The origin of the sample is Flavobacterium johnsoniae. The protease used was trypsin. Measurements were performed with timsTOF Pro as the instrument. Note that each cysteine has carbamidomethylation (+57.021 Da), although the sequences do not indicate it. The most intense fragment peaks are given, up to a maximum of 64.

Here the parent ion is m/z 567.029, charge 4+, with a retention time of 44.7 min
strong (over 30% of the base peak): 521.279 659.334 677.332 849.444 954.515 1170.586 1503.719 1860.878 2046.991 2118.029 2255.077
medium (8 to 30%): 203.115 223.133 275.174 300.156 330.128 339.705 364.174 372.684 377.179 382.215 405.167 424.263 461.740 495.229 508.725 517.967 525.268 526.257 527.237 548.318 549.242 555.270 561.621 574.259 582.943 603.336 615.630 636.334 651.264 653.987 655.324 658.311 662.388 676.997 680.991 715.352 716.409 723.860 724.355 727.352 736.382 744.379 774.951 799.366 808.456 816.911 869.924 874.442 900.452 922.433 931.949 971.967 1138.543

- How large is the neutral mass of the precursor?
  The m/z less the proton mass (1.00728), all multiplied by 4, is 2264.087 Da.

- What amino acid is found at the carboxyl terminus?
  Residue: arginine (R).

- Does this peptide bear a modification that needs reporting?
  No, nothing to report.

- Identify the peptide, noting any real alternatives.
  1. FASVNDKGEFESPIPSDNRR (99%)

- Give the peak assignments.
  223.133 is y3^2, 744.379 is y6, 372.684 is y6^2, 954.515 is y8, 521.279 is y9^2, 1170.586 is y10, 659.334 is y11^2, 723.860 is y12^2, 1503.719 is y13, 582.943 is y15^3, 1860.878 is y16, 653.987 is y17^3, 2046.991 is y18, 2118.029 is y19, 727.352 is y6-17, 364.174 is y6-17^2, 715.352 is y12-17^2, 922.433 is y16-17^2, 971.967 is y17-17^2

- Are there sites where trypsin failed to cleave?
  2, located after K7 and R19.

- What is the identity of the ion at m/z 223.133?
  The peak at m/z 223.133 comes from y3^2, that is, the last 3 residues (NRR), charge 2+.